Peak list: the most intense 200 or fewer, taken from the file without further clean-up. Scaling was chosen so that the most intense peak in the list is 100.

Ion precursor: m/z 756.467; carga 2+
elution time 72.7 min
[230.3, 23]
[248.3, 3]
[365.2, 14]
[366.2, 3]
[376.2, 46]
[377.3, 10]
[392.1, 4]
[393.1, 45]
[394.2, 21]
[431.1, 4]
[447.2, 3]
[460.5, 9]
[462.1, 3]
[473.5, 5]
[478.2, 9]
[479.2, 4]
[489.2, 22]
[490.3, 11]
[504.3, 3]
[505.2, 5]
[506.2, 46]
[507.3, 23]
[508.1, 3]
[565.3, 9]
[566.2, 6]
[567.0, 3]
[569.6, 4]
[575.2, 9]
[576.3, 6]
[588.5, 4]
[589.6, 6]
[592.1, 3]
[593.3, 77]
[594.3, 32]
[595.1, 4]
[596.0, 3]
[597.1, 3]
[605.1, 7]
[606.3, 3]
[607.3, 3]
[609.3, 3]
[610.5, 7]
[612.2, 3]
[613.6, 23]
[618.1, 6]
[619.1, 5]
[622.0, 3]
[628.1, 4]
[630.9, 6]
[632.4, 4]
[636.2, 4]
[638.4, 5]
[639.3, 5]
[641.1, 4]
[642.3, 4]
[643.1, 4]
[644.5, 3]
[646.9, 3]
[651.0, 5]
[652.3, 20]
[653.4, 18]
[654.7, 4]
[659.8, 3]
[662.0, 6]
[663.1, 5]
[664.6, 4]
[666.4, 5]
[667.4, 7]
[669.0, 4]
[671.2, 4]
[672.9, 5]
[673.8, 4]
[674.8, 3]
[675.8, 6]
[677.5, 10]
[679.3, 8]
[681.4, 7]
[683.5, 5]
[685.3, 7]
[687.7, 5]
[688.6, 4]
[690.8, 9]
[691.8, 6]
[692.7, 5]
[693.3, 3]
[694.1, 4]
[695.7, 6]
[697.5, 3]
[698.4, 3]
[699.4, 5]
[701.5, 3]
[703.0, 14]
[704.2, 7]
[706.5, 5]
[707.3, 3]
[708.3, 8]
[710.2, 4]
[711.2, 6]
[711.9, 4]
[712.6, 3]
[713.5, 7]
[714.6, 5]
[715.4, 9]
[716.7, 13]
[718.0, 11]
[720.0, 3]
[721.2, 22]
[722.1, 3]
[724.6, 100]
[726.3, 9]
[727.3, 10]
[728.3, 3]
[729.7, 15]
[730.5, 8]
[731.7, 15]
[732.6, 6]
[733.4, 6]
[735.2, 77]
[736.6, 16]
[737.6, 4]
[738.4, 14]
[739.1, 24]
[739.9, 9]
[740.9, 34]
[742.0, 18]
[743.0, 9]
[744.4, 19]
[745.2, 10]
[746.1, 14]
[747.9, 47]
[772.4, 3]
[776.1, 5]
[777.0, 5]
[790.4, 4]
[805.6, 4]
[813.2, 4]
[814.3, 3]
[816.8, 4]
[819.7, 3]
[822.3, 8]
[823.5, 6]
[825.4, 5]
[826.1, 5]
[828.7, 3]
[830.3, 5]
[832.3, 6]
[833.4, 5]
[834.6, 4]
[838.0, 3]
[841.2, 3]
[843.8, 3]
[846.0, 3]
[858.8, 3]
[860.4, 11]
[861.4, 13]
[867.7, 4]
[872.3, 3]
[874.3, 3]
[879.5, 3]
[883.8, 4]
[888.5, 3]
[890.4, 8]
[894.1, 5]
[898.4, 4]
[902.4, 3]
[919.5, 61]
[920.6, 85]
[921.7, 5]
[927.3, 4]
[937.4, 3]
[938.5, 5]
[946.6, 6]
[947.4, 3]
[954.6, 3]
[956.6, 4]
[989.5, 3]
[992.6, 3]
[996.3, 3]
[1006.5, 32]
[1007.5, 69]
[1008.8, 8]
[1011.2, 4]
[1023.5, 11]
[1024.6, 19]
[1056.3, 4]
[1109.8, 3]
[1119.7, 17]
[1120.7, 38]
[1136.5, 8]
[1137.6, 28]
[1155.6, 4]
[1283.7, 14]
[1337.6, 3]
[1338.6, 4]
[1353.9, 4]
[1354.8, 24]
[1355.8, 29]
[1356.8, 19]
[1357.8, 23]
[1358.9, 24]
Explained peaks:
376.2	y1
489.2	y2
652.3	y3
919.5	y5
1006.5	y6
1119.7	y7
393.1	b1
506.2	b2
593.3	b3
860.4	b5
1023.5	b6
1136.5	b7
902.4	y5-NH3
989.5	y6-NH3
575.2	b3-H2O
365.2	a1
478.2	a2
565.3	a3
377.3	y1 isotope
594.3	b3 isotope
Candidates, best first:
  (+229.16)-YLSPK(+42.01)YIK(+229.16) (prob. 99%)
Modifications: a TMT 6/10/11-plex tag on the N-terminus, acetylation on K5 and a TMT 6/10/11-plex tag on K8 | Theoretical neutral mass: 1510.9165 Da | Share of listed intensity explained: 23% | Backbone bonds with an ion: 6 of 7 | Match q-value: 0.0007 | Organism: Homo sapiens | Precursor neutral mass: 1510.919 Da | Stretches of unproven order: P4-K5

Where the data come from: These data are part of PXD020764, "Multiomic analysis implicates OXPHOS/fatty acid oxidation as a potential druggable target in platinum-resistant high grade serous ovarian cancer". Taxon: Homo sapiens. Cell lysates digested, acetyl-lysine peptides enriched with an antibody, TMT-10plex labelled with a pooled bridge channel, analysed by LC-MS/MS on an Orbitrap Fusion. Recorded for this sample: material: cells; health: high grade serous ovarian cancer; extract: acetyl-lysine peptide enrichment (acetylome); multiplexed conditions: cell line pairs (platinum-sensitive and resistant), carboplatin 8 h, 24 h or vehicle, plus bridge channel. Digest: trypsin. Spectra were acquired by CID fragmentation; the instrument was Orbitrap Fusion. Low-resolution MS/MS; allow 0.5 m/z on fragment masses.